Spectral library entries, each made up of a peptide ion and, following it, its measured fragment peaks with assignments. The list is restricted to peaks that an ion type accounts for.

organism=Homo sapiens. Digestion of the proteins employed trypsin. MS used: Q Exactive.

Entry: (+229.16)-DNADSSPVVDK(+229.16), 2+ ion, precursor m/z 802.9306
1229.583 -> I=25 [b10]
1146.621 -> I=7 [y9]
1114.555 -> I=10 [b9]
1075.583 -> I=9 [y8]
1015.488 -> I=28 [b8]
987.493 -> I=12 [a8]
960.555 -> I=28 [y7]
916.422 -> I=7 [b7]
898.412 -> I=7 [b7-18]
888.426 -> I=3 [a7]
873.522 -> I=11 [y6]
819.367 -> I=41 [b6]
791.373 -> I=27 [a6]
786.491 -> I=50 [y5]
732.336 -> I=33 [b5]
714.325 -> I=8 [b5-18]
704.339 -> I=9 [a5]
689.438 -> I=5 [y4]
645.304 -> I=100 [b4]
628.279 -> I=3 [b4-17]
590.371 -> I=28 [y3]
530.277 -> I=16 [b3]
502.281 -> I=20 [a3]
491.302 -> I=34 [y2]
459.240 -> I=35 [b2]
431.244 -> I=14 [a2]
411.223 -> I=6 [int PVVD]
376.275 -> I=98 [y1]
345.197 -> I=39 [b1]
284.160 -> I=3 [int SPV]
230.170 -> I=88 [cleaved tag]
197.128 -> I=6 [int PV]
Est. probability: 99%

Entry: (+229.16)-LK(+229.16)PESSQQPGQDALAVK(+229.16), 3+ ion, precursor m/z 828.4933
1356.790 -> I=20 [b8]
1328.795 -> I=15 [a8]
1228.731 -> I=29 [b7]
1210.724 -> I=5 [b7-18]
1200.734 -> I=26 [a7]
1127.663 -> I=12 [y9]
1100.671 -> I=13 [b6]
1072.677 -> I=14 [a6]
1030.610 -> I=7 [y8]
1013.633 -> I=4 [b5]
926.608 -> I=12 [b4]
877.479 -> I=3 [b12^2]
868.965 -> I=5 [b12-17^2]
845.531 -> I=9 [y6]
730.503 -> I=13 [y5]
700.512 -> I=27 [b2]
672.517 -> I=9 [a2]
659.465 -> I=15 [y4]
546.382 -> I=31 [y3]
507.324 -> I=7 [b5^2]
498.320 -> I=3 [b5-18^2]
475.344 -> I=23 [y2]
469.204 -> I=5 [int PGQDA]
398.167 -> I=11 [int PGQD]
376.276 -> I=46 [y1]
350.760 -> I=7 [b2^2]
343.254 -> I=9 [b1]
330.234 -> I=17 [y4^2]
315.259 -> I=6 [a1]
301.114 -> I=3 [int GQD]
300.155 -> I=4 [int DAL]
283.140 -> I=9 [int QPG]
230.170 -> I=100 [cleaved tag]
101.071 -> I=8 [immonium Q]
Est. probability: 90%

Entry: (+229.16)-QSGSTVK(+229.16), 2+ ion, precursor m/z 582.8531
807.478 -> I=46 [y6]
789.433 -> I=20 [b6]
771.420 -> I=6 [b6-18]
761.437 -> I=9 [a6]
720.446 -> I=17 [y5]
690.363 -> I=29 [b5]
673.334 -> I=1 [b5-17]
672.353 -> I=11 [b5-18]
663.424 -> I=9 [y4]
662.367 -> I=12 [a5]
589.315 -> I=19 [b4]
576.393 -> I=15 [y3]
571.303 -> I=3 [b4-18]
561.320 -> I=7 [a4]
502.283 -> I=12 [b3]
484.272 -> I=1 [b3-18]
475.345 -> I=18 [y2]
474.288 -> I=2 [a3]
445.261 -> I=14 [b2]
417.266 -> I=7 [a2]
376.276 -> I=52 [y1]
358.229 -> I=40 [b1]
330.234 -> I=29 [a1]
230.170 -> I=100 [cleaved tag]
Est. probability: 99%

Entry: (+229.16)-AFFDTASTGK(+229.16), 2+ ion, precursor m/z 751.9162
1202.624 -> I=4 [y9]
1055.557 -> I=4 [y8]
969.487 -> I=7 [b7]
951.477 -> I=3 [b7-18]
941.492 -> I=2 [a7]
908.490 -> I=6 [y7]
890.480 -> I=2 [y7-18]
882.457 -> I=8 [b6]
864.453 -> I=1 [b6-18]
854.461 -> I=5 [a6]
811.420 -> I=11 [b5]
793.462 -> I=15 [y6]
783.426 -> I=3 [a5]
775.457 -> I=2 [y6-18]
742.909 -> I=2 [prec-18^2]
710.371 -> I=46 [b4]
692.415 -> I=7 [y5]
621.377 -> I=14 [y4]
595.345 -> I=8 [b3]
567.350 -> I=9 [a3]
534.345 -> I=11 [y3]
448.276 -> I=27 [b2]
433.297 -> I=15 [y2]
420.281 -> I=12 [a2]
410.171 -> I=3 [int FFD]
376.276 -> I=14 [y1]
364.151 -> I=2 [int FDT]
346.139 -> I=1 [int FDT-18]
301.207 -> I=46 [b1]
295.145 -> I=2 [int FF]
273.212 -> I=33 [a1]
267.149 -> I=3 [int FF-28]
263.103 -> I=1 [int FD]
230.170 -> I=100 [cleaved tag]
120.081 -> I=11 [immonium F]
Est. probability: 99%

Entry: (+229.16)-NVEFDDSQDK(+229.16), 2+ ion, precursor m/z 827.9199
1083.525 -> I=11 [y7]
949.447 -> I=29 [b6]
936.451 -> I=12 [y6]
834.419 -> I=15 [b5]
821.419 -> I=23 [y5]
719.392 -> I=12 [b4]
706.398 -> I=23 [y4]
572.324 -> I=32 [b3]
544.330 -> I=12 [a3]
443.282 -> I=26 [b2]
415.287 -> I=19 [a2]
376.276 -> I=49 [y1]
344.213 -> I=60 [b1]
316.218 -> I=22 [a1]
230.170 -> I=100 [cleaved tag]
Est. probability: 99%